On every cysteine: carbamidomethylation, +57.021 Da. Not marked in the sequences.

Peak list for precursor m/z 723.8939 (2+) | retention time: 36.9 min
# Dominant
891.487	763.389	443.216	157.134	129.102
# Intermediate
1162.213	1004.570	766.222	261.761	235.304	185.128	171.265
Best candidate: LAEELKSNSLSQK (0.90)
Modified residues: none | Molecular formula: C61H107N17O23 | Mass error: +0.5 ppm | Backbone bonds with an ion: 4 of 12 | Taxon: Caenorhabditis elegans | Neutral mass: 1445.773 Da
Annotated peaks:
mz,ion
129.102,y1-H2O
157.134,a2
185.128,b2
443.216,b4
763.389,y7
891.487,y8
1004.570,y9

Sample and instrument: Source organism: Caenorhabditis elegans. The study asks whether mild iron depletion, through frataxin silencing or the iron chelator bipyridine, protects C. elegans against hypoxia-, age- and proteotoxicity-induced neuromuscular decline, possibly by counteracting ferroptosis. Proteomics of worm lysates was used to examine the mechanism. About 4000 worms per sample lysed with a TissueLyser II, in-solution tryptic digestion, micro-SPE clean-up, LC-MS/MS on a Q Exactive. Recorded for this sample: material: whole worms; extract: tryptic digest of worm lysate. Protein digestion was performed with trypsin. Spectra were acquired on Q Exactive.